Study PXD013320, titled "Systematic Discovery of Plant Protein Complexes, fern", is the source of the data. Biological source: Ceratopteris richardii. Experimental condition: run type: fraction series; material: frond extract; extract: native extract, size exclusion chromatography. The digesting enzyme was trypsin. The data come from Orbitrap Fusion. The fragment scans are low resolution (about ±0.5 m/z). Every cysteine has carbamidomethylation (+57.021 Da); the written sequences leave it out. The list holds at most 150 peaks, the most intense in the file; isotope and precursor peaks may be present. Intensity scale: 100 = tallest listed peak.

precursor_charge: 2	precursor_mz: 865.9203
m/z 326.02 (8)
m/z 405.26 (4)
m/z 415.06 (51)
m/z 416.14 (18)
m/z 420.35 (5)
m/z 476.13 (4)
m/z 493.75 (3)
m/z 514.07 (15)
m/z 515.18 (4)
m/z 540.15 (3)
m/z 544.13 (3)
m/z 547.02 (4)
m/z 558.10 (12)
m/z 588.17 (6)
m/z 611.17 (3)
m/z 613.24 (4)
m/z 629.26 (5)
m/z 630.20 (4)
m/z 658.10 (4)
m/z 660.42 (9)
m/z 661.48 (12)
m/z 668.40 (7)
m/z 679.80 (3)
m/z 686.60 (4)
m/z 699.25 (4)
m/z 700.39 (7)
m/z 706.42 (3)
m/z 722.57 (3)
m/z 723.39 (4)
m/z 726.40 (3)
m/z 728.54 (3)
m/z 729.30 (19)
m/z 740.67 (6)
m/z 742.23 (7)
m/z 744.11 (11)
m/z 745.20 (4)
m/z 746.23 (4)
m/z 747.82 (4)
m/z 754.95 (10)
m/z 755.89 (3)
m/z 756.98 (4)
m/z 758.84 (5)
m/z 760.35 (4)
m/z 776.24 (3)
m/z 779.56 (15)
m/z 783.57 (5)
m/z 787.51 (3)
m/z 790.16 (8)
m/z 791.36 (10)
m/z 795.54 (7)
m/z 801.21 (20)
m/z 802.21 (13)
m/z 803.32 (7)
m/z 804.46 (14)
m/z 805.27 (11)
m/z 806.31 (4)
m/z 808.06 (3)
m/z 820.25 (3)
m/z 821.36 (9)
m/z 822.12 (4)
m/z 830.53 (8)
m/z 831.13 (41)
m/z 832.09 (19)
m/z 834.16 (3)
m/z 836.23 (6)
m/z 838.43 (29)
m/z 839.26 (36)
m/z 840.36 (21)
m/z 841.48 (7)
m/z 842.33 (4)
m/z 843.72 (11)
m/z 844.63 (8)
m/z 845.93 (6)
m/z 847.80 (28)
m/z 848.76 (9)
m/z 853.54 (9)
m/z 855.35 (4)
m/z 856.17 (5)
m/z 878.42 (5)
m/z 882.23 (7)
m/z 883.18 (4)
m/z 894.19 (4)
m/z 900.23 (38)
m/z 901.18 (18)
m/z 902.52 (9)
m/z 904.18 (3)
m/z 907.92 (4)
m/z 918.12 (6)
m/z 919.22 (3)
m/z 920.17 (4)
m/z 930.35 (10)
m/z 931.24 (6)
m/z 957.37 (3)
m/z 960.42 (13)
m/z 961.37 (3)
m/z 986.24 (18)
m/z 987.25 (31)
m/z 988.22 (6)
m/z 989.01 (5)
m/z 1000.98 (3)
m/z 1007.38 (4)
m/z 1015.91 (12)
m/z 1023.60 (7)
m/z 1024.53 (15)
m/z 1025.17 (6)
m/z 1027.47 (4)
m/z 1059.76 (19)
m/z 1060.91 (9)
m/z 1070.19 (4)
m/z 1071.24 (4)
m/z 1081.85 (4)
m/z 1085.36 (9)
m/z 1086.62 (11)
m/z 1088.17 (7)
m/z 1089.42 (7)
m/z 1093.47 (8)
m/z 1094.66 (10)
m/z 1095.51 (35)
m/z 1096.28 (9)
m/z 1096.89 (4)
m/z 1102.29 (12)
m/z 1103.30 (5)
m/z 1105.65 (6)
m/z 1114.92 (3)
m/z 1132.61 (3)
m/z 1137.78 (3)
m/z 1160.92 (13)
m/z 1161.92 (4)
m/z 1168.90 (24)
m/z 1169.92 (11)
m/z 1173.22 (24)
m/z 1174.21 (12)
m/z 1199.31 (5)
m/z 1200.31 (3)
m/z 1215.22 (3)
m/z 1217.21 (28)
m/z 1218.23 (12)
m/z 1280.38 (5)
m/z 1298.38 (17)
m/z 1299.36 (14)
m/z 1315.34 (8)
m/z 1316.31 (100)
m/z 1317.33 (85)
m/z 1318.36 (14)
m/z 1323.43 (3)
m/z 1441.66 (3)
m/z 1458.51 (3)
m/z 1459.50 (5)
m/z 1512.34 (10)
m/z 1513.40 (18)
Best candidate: TIEDVAGDVSTEVPVEA, 99%
Modifications: none; Formula: C73H119N17O31; Error: +0.1 ppm; Bonds covered: 7 of 16; Protein: Proteasome subunit beta (KP509_27G023100, A0A8T2REJ6); Residues: 195-211; Observed mass: 1729.826 Da
Peaks accounted for: 1316.31 b13, 1317.33 b13 isotope, 415.06 y4, 831.13 y8, 900.23 b9, 987.25 b10, 1217.21 b12, 1173.22 y12, 801.21 b8, 832.09 y8 isotope, 416.14 y4 isotope, 901.18 b9 isotope, 1298.38 b13-H2O, 514.07 y5, 1299.36 b13-H2O isotope, 802.21 b8 isotope, 558.10 b5, 1218.23 b12 isotope, 1174.21 y12 isotope, 1102.29 y11, 744.11 y7, 930.35 y9, 326.02 b3-H2O, 882.23 b9-H2O, 931.24 y9 isotope, 988.22 b10 isotope, 1199.31 b12-H2O, 629.26 b6, 1103.30 y11 isotope, 658.10 a7, 745.20 y7 isotope, 883.18 b9-H2O isotope, 515.18 y5 isotope, 540.15 b5-H2O, 1200.31 b12-H2O isotope, 611.17 b6-H2O